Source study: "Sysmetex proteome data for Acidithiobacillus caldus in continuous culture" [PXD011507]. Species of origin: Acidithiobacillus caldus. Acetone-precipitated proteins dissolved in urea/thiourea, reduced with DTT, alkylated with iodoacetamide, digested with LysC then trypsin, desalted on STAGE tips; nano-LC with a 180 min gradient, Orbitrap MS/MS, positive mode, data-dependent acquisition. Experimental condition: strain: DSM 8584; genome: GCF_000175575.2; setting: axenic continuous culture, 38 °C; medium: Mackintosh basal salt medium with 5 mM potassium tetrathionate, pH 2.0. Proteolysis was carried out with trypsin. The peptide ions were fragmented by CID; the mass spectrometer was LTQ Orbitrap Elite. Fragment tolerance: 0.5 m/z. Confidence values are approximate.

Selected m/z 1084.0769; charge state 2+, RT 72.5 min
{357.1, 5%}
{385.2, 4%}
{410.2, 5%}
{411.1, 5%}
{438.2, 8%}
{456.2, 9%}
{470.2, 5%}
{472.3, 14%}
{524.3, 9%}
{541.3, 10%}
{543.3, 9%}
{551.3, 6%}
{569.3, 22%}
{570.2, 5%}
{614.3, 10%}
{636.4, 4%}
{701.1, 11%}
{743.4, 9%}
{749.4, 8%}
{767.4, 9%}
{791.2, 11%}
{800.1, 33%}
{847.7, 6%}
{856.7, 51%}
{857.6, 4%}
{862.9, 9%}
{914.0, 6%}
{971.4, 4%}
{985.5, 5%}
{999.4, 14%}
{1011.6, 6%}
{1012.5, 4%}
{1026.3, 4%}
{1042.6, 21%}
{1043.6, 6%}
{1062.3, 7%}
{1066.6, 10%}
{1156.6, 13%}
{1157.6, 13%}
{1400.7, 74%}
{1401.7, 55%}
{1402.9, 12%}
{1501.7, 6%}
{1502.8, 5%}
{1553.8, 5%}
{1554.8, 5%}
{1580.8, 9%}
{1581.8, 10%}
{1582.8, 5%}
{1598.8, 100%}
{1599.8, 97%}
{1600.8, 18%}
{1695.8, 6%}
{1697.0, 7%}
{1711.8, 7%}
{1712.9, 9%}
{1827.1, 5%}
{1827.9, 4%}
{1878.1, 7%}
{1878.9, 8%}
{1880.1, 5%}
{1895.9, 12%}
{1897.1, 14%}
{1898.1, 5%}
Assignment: VAGLDIPTPFNGELEAASIPR (tentative, 50%); VAGLDLPTPFNGELEAASIPR (tentative, 50%)
Measured neutral mass: 2166.139 Da
Peak annotations, assuming the first: [(385.2, "y(3)"), (438.2, "b(5)-18"), (456.2, "b(5)"), (472.3, "y(4)"), (541.3, "a(6)"), (543.3, "y(5)"), (551.3, "b(6)-18"), (569.3, "b(6)"), (570.2, "b(6) iso1"), (614.3, "y(6)"), (701.1, "y(13)^2"), (743.4, "y(7)"), (749.4, "b(8)-18"), (767.4, "b(8)"), (791.2, "y(15)-18^2"), (800.1, "y(15)^2"), (856.7, "y(16)^2"), (914.0, "y(17)^2"), (985.5, "y(9)"), (999.4, "y(19)^2"), (1011.6, "b(10)"), (1012.5, "b(10) iso1"), (1042.6, "y(10)"), (1043.6, "y(10) iso1"), (1156.6, "y(11)"), (1400.7, "y(13)"), (1401.7, "y(13) iso1"), (1501.7, "y(14)"), (1502.8, "y(14) iso1"), (1553.8, "b(15)"), (1554.8, "b(15) iso1"), (1580.8, "y(15)-18"), (1581.8, "y(15)-17"), (1582.8, "y(15)-17 iso1"), (1598.8, "y(15)"), (1599.8, "y(15) iso1"), (1695.8, "b(17)"), (1697.0, "b(17) iso1"), (1711.8, "y(16)"), (1712.9, "y(16) iso1"), (1827.1, "y(17)"), (1827.9, "y(17) iso1"), (1878.1, "b(19)-18"), (1895.9, "b(19)"), (1897.1, "b(19) iso1")]